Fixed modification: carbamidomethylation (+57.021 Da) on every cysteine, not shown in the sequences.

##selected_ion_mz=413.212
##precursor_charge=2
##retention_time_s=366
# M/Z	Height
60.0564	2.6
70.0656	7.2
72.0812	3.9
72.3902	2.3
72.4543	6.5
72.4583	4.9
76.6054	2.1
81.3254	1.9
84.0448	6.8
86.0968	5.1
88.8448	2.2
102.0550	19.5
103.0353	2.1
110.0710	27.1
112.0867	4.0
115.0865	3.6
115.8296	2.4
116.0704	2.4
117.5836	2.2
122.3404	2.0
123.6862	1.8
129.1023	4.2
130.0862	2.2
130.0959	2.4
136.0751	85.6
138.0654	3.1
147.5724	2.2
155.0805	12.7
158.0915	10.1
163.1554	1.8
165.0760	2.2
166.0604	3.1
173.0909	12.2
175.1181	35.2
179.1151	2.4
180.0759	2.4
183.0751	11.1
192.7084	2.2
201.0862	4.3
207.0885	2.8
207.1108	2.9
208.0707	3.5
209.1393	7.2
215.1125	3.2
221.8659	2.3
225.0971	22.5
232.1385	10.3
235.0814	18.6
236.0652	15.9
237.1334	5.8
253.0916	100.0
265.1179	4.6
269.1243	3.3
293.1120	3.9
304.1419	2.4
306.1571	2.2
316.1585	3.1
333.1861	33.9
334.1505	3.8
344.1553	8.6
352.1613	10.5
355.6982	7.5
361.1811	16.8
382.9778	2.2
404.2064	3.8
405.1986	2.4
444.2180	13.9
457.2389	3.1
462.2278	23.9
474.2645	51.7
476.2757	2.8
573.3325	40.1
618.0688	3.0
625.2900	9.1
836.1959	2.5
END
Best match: DHVLGER, 0.99
PTMs: none
Calculated mass: 824.4141 Da
Intensity explained: 54%
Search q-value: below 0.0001
Protein: Uncharacterized protein (NITMOv2_3875, A0A0K2GI12)
Taxon: Nitrospira moscoviensis
Fragment matches:
m/z 175.1181: y1
m/z 361.1811: y3
m/z 474.2645: y4
m/z 573.3325: y5
m/z 355.6982: y6++
m/z 253.0916: b2
m/z 352.1613: b3
m/z 158.0915: y1-NH3
m/z 344.1553: y3-NH3
m/z 457.2389: y4-NH3
m/z 235.0814: b2-H2O
m/z 334.1505: b3-H2O
m/z 225.0971: a2
m/z 404.2064: precursor-H2O++
m/z 209.1393: HV-CO internal
m/z 237.1334: HV internal
m/z 72.0812: Imm-V
m/z 84.0448: Imm-E-H2O
m/z 86.0968: Imm-L/I
m/z 102.0550: Imm-E
m/z 110.0710: Imm-H
m/z 112.0867: Imm-R-NH3

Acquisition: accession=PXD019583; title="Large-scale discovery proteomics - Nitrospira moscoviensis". Taxon: Nitrospira moscoviensis. Enzyme: trypsin. Acquisition was done on Q Exactive.